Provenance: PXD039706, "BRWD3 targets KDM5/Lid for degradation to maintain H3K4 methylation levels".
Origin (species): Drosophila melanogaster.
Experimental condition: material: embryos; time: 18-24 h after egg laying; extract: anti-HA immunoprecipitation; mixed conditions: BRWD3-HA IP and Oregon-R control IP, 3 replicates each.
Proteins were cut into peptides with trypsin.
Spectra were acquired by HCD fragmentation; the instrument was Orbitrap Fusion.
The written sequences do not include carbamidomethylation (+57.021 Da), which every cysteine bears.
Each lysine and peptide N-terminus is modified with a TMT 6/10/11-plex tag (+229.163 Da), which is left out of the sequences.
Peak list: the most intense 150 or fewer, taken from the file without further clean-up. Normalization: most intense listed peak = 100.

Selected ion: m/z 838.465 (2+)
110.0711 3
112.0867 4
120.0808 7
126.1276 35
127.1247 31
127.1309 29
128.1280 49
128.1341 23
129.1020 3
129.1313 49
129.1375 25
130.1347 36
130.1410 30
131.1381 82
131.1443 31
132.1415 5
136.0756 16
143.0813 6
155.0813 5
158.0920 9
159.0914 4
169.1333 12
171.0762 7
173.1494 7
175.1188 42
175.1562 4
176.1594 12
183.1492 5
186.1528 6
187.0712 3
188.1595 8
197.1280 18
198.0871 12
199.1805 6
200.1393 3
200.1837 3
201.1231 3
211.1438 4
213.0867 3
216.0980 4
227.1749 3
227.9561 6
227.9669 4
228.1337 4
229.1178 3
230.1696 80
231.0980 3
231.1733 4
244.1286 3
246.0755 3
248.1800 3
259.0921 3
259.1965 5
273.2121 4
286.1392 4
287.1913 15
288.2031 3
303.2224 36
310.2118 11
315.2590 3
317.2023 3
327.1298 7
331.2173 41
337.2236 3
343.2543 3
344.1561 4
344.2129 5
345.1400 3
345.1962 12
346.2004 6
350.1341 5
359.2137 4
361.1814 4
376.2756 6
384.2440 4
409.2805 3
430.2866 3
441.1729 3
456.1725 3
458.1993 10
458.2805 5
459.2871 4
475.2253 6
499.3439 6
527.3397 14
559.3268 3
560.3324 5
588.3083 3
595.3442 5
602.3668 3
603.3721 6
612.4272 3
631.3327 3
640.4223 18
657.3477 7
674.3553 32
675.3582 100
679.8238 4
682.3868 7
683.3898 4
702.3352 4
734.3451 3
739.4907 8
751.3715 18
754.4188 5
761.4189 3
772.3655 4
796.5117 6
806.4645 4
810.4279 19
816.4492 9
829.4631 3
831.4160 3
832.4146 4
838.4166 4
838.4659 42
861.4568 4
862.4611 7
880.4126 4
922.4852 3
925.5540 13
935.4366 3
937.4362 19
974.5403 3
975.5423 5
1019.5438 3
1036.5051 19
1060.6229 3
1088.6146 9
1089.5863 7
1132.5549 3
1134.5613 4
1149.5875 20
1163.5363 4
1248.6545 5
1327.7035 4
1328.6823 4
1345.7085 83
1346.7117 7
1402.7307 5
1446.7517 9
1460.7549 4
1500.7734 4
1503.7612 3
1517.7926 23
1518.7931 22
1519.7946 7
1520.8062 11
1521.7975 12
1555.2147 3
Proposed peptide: TPVLVGEYLNGER
Confidence: 0.99
Other candidates: none found
Modified residues: only the fixed ones | Elemental formula: C72[13C]4H123N18[15N]O23 | Matched intensity: 61% | Backbone bonds with an ion: 11 of 12 | Residues the ladder does not order: G11-E12
Annotation: 112.09 imm(R-NH3), 126.13 reporter, 127.12 reporter, 127.13 reporter, 128.13 reporter, 128.13 reporter, 129.13 reporter, 129.14 reporter, 130.13 reporter, 130.14 reporter, 131.14 reporter, 131.14 reporter, 132.14 reporter 13C, 136.08 imm(Y), 158.09 y1-NH3+, 175.12 y1+, 230.17 cleaved tag, 231.17 cleaved tag 13C, 286.14 VGE internal, 303.22 a1+, 310.21 PVL internal, 331.22 b1+, 344.16 y3-NH3+, 350.13 GEY internal, 361.18 y3+, 409.28 PVLV internal, 458.20 y4-NH3+, 475.23 y4+, 499.34 a3+, 527.34 b3+, 588.31 y5+, 595.34 PVLVGE internal, 612.43 a4+, 640.42 b4+, 734.35 y6-NH3+, 739.49 b5+, 751.37 y6+, 796.51 b6+, 829.46 precursor-H2O++, 838.47 precursor++, 880.41 y7+, 925.55 b7+, 937.44 y8+, 1036.51 y9+, 1060.62 a8+, 1088.61 b8+, 1132.55 y10-NH3+, 1149.59 y10+, 1248.65 y11+, 1327.70 y12-H2O+, 1328.68 y12-NH3+, 1345.71 y12+, 1346.71 y12+ 13C